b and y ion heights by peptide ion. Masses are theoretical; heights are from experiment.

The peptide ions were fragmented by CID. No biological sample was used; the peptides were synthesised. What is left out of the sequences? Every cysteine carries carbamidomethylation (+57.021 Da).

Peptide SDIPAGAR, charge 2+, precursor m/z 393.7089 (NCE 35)
175.12 2 y1
203.07 4 b2
236.14 12 y5^2
246.16 1 y2
292.68 17 y6^2
303.18 3 y3
316.15 48 b3
350.19 2 y7^2
374.21 4 y4
413.20 1 b4
471.27 100 y5
484.24 2 b5
541.26 1 b6
584.35 7 y6
612.30 1 b7
699.38 1 y7

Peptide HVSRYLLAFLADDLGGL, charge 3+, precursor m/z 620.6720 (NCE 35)
189.12 3 y2
237.13 1 b2
246.14 7 y3
322.17 1 b5^2
324.17 1 b3
359.23 3 y4
435.25 3 b7^2
470.77 6 b8^2
474.26 4 y5
480.27 1 b4
544.31 6 b9^2
589.28 10 y6
600.85 15 b10^2
636.37 8 b11^2
643.33 1 b5
660.32 4 y7
693.88 8 b12^2
751.39 19 b13^2
756.42 1 b6
773.40 3 y8
807.94 67 b14^2
836.45 66 b15^2
864.96 100 b16^2
869.50 1 b7
920.47 1 y9
940.54 1 b8
991.51 1 y10
1087.60 1 b9
1104.59 1 y11
1271.73 1 b11

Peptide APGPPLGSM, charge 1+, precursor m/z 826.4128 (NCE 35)
237.09 1 y2
294.11 1 y3
323.17 1 b4
407.20 1 y4
420.22 1 b5
504.25 18 y5
533.31 21 b6
590.33 15 b7
601.30 65 y6
658.32 100 y7
677.36 10 b8
755.38 28 y8

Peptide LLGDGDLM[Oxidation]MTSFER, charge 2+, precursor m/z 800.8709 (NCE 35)
227.18 1 b2
284.20 2 b3
304.16 5 y2
399.22 10 b4
451.23 12 y3
456.25 2 b5
459.20 1 y7^2
515.74 2 y8^2
538.26 46 y4
571.27 13 b6
573.25 1 y9^2
601.76 4 y10^2
639.31 39 y5
659.28 4 y11^2
684.36 10 b7
687.79 100 y12^2
744.33 32 y13^2
770.35 54 y6
831.39 9 b8
917.39 55 y7
962.43 9 b9
1030.47 39 y8
1063.48 13 b10
1145.50 12 y9
1150.51 5 b11
1202.52 44 y10
1297.58 3 b12
1317.54 10 y11
1374.57 51 y12
1426.62 5 b13
1487.65 1 y13

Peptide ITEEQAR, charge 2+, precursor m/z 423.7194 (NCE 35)
175.12 23 y1
215.14 34 b2
246.16 12 y2
316.65 5 y5^2
344.18 16 b3
367.18 1 y6^2
374.21 22 y3
473.22 3 b4
503.26 25 y4
601.28 9 b5
632.30 100 y5
672.32 21 b6
733.35 25 y6

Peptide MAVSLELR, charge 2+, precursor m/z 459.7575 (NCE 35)
175.12 27 y1
203.08 46 b2
288.20 12 y2
302.15 39 b3
309.18 1 y5^2
358.72 14 y6^2
389.19 13 b4
394.24 2 y7^2
417.25 27 y3
502.27 7 b5
530.33 23 y4
617.36 90 y5
631.31 5 b6
716.43 100 y6
744.40 3 b7
787.47 20 y7

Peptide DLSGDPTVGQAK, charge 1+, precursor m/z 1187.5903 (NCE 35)
346.21 1 y3
373.17 1 b4
403.23 7 y4
488.20 1 b5
502.30 5 y5
585.25 1 b6
603.35 1 y6
686.30 1 b7
700.40 100 y7
785.37 7 b8
815.43 1 y8
842.39 2 b9
872.45 4 y9
959.48 5 y10
970.45 8 b10
1041.48 10 b11
1072.56 22 y11

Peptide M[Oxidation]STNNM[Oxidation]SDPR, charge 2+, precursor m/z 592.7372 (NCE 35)
175.12 11 y1
235.07 11 b2
272.17 20 y2
311.14 2 y5^2
336.12 6 b3
368.16 5 y6^2
387.20 8 y3
425.18 6 y7^2
450.17 12 b4
474.23 29 y4
475.70 34 y8^2
519.22 21 y9^2
564.21 100 b5
711.24 6 b6
735.31 17 y6
798.28 3 b7
849.35 11 y7
913.30 17 b8
950.40 4 y8
1010.36 9 b9
1037.43 14 y9

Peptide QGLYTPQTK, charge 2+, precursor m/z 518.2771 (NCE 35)
147.11 1 y1
186.09 3 b2
237.14 1 y4^2
248.16 3 y2
287.66 1 y5^2
299.17 23 b3
369.20 4 y6^2
376.22 1 y3
425.74 3 y7^2
454.25 5 y8^2
462.23 7 b4
473.27 100 y4
563.28 4 b5
574.32 74 y5
660.34 1 b6
737.38 41 y6
788.39 1 b7
850.47 7 y7
889.44 5 b8
907.49 2 y8